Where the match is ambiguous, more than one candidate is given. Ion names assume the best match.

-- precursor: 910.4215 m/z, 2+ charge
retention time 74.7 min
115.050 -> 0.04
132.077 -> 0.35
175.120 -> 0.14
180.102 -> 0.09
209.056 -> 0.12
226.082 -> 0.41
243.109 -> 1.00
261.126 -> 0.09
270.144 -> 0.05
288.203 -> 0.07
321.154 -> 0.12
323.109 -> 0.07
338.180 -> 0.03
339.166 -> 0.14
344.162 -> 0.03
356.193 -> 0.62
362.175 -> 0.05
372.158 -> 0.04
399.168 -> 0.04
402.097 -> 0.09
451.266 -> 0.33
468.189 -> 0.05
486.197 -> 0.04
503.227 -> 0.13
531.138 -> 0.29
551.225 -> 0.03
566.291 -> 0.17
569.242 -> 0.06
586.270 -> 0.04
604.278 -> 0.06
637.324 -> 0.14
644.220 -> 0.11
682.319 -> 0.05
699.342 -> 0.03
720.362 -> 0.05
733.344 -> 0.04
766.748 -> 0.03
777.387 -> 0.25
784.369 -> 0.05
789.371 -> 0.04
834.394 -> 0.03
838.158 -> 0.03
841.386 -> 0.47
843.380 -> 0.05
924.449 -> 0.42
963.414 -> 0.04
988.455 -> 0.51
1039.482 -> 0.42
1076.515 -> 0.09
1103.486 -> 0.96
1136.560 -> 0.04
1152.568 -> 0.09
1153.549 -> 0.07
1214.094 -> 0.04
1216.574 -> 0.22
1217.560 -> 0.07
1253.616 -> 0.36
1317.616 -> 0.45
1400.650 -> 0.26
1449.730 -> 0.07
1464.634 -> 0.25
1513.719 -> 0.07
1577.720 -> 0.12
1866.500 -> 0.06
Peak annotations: 175.120 y_1 +R; 288.203 y_2 +L; 451.266 y_3 +Y; 566.291 y_4 +D; 637.324 y_5 +A; 784.369 y_6 +M(ox); 841.386 y_7 +G; 988.455 y_8 +F; 1103.486 y_9 +D; 1216.574 y_10 +L; 1317.616 y_11 +T; 1464.634 y_12 +M(ox); 1577.720 y_13 +L; 789.371 y_13²⁺; 243.109 b_2 +NQ; 356.193 b_3 +L; 503.227 b_4 +M(ox); 604.278 b_5 +T; 720.362 y_6-CH4SO; 777.387 y_7-CH4SO; 1039.482 y_9-CH4SO; 1152.568 y_10-CH4SO; 1253.616 y_11-CH4SO; 1400.650 y_12-CH4SO; 226.082 b_2-NH3; 338.180 b_3-H2O; 339.166 b_3-NH3; 486.197 b_4-NH3; 586.270 b_5-H2O; 699.342 b_6-H2O; 261.126 LM(ox) internal; 344.162 LM(ox)T-H2O internal; 362.175 LM(ox)T internal
Match: NQLM(ox)TLDFGM(ox)ADYLR (near certain)
Mods: oxidation on M4 and oxidation on M10; Elemental formula: C78H122N20O26S2; Precursor error: +0.2 ppm; Bonds covered: 13 of 14; Observed mass: 1818.828 Da; Order not fixed by the main ion series: N1-Q2

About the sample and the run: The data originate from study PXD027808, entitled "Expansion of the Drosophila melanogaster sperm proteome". Derived from Drosophila melanogaster. The sample: strain: w1118; material: sperm from seminal vesicles; time: 7 days old; medium: cornmeal medium. Proteins were digested with trypsin. The instrument used was Q Exactive.